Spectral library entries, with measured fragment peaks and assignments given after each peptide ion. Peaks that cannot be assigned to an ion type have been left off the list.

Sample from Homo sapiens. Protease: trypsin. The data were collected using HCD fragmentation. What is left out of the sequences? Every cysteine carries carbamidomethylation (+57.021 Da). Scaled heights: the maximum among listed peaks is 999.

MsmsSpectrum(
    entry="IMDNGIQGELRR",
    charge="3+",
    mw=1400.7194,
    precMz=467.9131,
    moz=np.array([101.071, 102.055, 104.053, 112.087, 172.071, 175.119, 217.136, 230.076, 287.098, 371.203, 418.138, 427.276, 436.258, 444.303, 464.768, 513.274, 521.790, 570.792, 579.303, 613.341, 630.368, 635.817, 636.313, 644.824, 741.399, 758.423, 911.504]),
    intensity=np.array([44, 59, 142, 58, 41, 297, 412, 67, 140, 38, 44, 46, 37, 58, 132, 90, 999, 116, 899, 166, 69, 54, 79, 922, 197, 62, 45]),
    ann=["immonium Q", "immonium E", "immonium M", "immonium R-NH3", "int. NG", "y1", "a2", "int. DN", "int. DNG", "y6-NH3++", "int. MDNG", "y3-NH3", "y7++", "y3", "y8++", "y9-NH3++", "y9++", "y10-NH3++", "y10++", "y5-NH3", "y5", "y11-H2O++", "y11-NH3++", "y11++", "y6-NH3", "y6", "y8-NH3"]
)
Probability correct: 99%

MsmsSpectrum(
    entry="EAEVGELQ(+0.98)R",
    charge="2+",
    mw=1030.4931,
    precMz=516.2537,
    moz=np.array([173.093, 175.120, 183.077, 187.072, 201.088, 201.124, 211.109, 215.140, 229.119, 243.135, 286.141, 287.134, 300.156, 304.163, 312.120, 330.131, 351.695, 400.222, 411.189, 417.247, 468.209, 528.279, 546.290, 585.302, 603.312, 702.381, 813.413, 831.424, 902.460]),
    intensity=np.array([145, 102, 184, 40, 117, 43, 14, 14, 24, 11, 20, 19, 18, 49, 193, 122, 22, 19, 25, 182, 21, 18, 86, 32, 999, 364, 59, 206, 28]),
    ann=["a2", "y1", "b2-H2O", "int. GE", "b2", "int. EV-CO", "int. EV-H2O", "int. EL-CO", "int. EV", "int. EL", "int. EVG", "y2-NH3", "int. AEV", "y2", "b3-H2O", "b3", "y6++", "y3-NH3", "b4-H2O", "y3", "b5-H2O", "y4-H2O", "y4", "y5-H2O", "y5", "y6", "y7-H2O", "y7", "y8"]
)
Probability correct: 99%